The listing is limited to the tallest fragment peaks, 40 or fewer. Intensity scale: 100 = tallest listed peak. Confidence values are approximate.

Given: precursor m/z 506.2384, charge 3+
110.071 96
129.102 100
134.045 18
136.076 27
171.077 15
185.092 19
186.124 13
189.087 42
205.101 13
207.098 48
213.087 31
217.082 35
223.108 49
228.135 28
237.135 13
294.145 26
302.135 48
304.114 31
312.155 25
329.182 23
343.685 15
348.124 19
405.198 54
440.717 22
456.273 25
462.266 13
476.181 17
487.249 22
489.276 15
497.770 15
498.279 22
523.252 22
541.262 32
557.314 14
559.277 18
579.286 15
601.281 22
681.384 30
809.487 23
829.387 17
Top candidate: SYVHGGLDSNGKPAD 90%
Formula: C64H97N19O24
Explained intensity: 29%
Protein match: Ras GTPase-activating protein-binding protein 1 (G3BP1, Q13283)
Location: 39-53
Taxon: Homo sapiens
Peak annotations: 134.045 y1, 302.135 y3, 487.249 y5, 601.281 b6, 829.387 b8, 223.108 a2, 228.135 int(GGL), 110.071 immonium H, 136.076 immonium Y

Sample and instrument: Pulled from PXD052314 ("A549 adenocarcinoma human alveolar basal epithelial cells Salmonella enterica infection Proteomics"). Species in the dataset: Escherichia coli and Homo sapiens. Experimental condition: strain: A549; material: cells. The experiment did not involve protease digestion of the sample. Precursors were fragmented using HCD; instrument: Orbitrap Exploris 480.